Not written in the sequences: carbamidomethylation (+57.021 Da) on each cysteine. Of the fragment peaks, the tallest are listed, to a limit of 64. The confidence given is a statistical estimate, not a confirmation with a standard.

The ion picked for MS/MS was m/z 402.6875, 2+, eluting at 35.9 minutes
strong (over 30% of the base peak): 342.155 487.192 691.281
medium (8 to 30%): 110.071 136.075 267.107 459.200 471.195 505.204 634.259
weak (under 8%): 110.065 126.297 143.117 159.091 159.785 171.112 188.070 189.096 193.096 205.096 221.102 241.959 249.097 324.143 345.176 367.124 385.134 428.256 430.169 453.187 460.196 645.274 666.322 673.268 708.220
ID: IGYEHW
Match probability: 98%
Modified residues: none
Chemical formula: C39H49N9O10
Theoretical neutral mass: 803.3602 Da
Share of listed intensity explained: 81%
Neutral mass: 803.360 Da
Stretches of unproven order: none
Peak identities: y5 (691.281), y2 (342.155), internal-GYEH (487.192), imm H (110.071), internal-EH (267.107), y4 (634.259), imm Y (136.075), y3 (471.195), y3-H2O (453.187), y5-H2O (673.268), internal-YEH (430.169), internal-EH-H2O (249.097), b2 (171.112), y2-H2O (324.143), a2 (143.117), imm W (159.091), y1 (205.096)

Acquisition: The sample was prepared from Homo sapiens. Method used for fragmentation: HCD.